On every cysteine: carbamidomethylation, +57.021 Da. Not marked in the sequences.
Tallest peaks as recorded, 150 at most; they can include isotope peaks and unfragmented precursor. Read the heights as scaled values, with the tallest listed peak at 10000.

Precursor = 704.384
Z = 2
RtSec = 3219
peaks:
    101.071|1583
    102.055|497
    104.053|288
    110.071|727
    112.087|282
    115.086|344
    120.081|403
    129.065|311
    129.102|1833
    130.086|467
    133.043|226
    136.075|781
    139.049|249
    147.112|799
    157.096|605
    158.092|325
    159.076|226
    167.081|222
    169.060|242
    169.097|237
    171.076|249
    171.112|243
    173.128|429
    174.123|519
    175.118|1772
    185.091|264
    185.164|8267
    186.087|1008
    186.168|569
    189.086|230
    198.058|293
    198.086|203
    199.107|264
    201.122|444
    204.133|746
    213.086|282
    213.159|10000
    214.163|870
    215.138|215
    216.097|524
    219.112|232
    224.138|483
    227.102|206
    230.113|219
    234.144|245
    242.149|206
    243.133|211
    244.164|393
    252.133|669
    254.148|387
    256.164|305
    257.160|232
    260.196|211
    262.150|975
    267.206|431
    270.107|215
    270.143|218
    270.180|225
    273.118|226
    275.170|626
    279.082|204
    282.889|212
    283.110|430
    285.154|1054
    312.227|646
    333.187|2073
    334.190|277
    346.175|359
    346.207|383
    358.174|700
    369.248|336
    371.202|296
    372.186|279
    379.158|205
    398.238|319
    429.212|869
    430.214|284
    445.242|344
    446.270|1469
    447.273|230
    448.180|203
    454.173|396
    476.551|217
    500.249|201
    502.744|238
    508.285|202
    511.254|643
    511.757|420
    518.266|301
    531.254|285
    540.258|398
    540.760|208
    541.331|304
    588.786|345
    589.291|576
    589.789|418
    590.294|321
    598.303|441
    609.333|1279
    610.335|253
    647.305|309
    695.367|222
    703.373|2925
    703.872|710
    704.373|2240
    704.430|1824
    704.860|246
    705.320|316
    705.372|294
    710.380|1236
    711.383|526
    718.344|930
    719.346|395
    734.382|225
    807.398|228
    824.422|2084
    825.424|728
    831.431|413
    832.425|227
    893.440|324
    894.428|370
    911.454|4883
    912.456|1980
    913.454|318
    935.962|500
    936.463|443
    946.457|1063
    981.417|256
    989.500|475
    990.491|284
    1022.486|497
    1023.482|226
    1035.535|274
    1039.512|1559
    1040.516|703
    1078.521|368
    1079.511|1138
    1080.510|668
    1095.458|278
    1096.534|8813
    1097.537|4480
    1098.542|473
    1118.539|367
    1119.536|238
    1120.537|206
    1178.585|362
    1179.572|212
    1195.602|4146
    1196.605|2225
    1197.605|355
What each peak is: 175.118 is y1 | 262.150 is y2 | 333.187 is y3 | 446.270 is y4 | 609.333 is y5 | 710.380 is y6 | 824.422 is y7 | 911.454 is y8 | 1039.512 is y9 | 1096.534 is y10 | 1195.602 is y11 | 598.303 is y11++ | 213.159 is b2 | 312.227 is b3 | 369.248 is b4 | 158.092 is y1-NH3 | 807.398 is y7-NH3 | 893.440 is y8-H2O | 894.428 is y8-NH3 | 1022.486 is y9-NH3 | 511.254 is y9-H2O++ | 1078.521 is y10-H2O | 1079.511 is y10-NH3 | 540.258 is y10-NH3++ | 1178.585 is y11-NH3 | 185.164 is a2 | 129.102 is internal VG-CO | 157.096 is internal VG | 159.076 is internal AS | 186.087 is internal GQ | 198.086 is internal QS-H2O | 216.097 is internal QS | 270.180 is internal LVG | 273.118 is internal GQS | 285.154 is internal VGQ | 372.186 is internal VGQS | 379.158 is internal NTY | 398.238 is internal LVGQ | 101.071 is imm. Q | 112.087 is imm. R-NH3 | 136.075 is imm. Y | 186.168 is a2 13C | 214.163 is b2 13C | 334.190 is y3 13C | 447.273 is y4 13C | 511.757 is y9-H2O++ 13C | 540.760 is y10-NH3++ 13C | 610.335 is y5 13C | 711.383 is y6 13C | 825.424 is y7 13C | 912.456 is y8 13C | 913.454 is y8 13C2 | 1023.482 is y9-NH3 13C | 1040.516 is y9 13C | 1080.510 is y10-NH3 13C | 1097.537 is y10 13C | 1098.542 is y10 13C2 | 1196.605 is y11 13C | 1197.605 is y11 13C2
Candidate: VLVGQSNTYIASR, 0.99
Monoisotopic mass: 1406.7518 Da | Intensity explained: 67% | Backbone bonds with an ion: 11 of 12 | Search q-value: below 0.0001 | From protein: Cysteine--tRNA ligase, cytoplasmic (CARS1, A0A671X7Q2) | Residues: 607-619 | Order taken from the database: V1-L2

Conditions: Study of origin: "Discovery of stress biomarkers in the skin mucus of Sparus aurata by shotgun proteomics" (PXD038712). Source organism: Sparus aurata. Recorded for this sample: material: skin mucus; treatment: hypoxia. Proteins were proteolysed with trypsin. Note that the instrument was Q Exactive.